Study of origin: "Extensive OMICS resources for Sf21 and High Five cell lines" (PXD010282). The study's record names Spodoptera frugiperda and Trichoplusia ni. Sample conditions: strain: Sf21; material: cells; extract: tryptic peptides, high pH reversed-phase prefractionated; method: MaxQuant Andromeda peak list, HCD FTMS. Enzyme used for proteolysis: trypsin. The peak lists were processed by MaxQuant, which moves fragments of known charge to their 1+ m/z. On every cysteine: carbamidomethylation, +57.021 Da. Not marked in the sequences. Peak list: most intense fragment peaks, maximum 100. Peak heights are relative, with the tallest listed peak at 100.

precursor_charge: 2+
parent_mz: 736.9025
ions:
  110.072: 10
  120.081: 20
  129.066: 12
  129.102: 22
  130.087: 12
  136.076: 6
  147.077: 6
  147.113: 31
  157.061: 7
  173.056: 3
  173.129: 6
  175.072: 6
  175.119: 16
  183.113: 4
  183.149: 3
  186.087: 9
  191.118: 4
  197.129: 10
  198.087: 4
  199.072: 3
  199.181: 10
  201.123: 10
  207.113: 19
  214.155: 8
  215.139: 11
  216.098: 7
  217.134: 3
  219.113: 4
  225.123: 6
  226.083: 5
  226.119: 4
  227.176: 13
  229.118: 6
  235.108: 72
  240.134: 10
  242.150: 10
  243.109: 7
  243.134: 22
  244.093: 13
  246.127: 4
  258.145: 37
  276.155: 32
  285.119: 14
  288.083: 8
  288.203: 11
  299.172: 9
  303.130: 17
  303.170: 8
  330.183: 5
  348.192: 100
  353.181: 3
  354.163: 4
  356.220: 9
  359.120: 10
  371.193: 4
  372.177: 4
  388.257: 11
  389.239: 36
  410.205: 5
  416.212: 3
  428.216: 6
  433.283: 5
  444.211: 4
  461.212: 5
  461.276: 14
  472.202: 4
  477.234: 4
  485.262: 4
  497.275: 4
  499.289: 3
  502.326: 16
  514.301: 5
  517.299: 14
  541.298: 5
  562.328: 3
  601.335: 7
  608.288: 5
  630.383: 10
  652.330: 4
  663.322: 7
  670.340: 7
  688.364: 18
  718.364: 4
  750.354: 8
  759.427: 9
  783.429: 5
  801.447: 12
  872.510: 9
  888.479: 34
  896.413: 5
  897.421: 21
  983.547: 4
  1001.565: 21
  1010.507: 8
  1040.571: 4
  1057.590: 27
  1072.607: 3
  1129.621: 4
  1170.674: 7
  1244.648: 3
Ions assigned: y1 +K at 147.113, y3 +LQ at 388.257, y4 +E at 517.299, y5 +I at 630.383, y6 +E at 759.427, y7 +L at 872.510, y9 +GQ at 1057.590, y10 +I at 1170.674, b2 +SS at 175.072, b3 +Q at 303.130, b4 +I at 416.212, y1-H2O at 129.102, y1-NH3 at 130.087, y2-NH3 at 258.145, y4-H2O at 499.289, y8-NH3 at 983.547, y9-NH3 at 1040.571, b2-H2O at 157.061, b3-H2O at 285.119, a2 at 147.077, internal QIG at 299.172, internal QLE-H2O at 353.181, internal LEI at 356.220, internal QLE at 371.193, internal EIE at 372.177, internal GQLE at 428.216, internal LEIE at 485.262
ID: SSQIGQLEIELQK
Conf.: secure
Other possibilities: none in contention
Chemical formula: C63H109N17O23 | Calculated monoisotopic mass: 1471.7882 Da | Precursor error: +1.5 ppm | Share of listed intensity explained: 26% | Cleavages seen: 9 of 12 | Order not fixed by the main ion series: G5-Q6, L11-Q12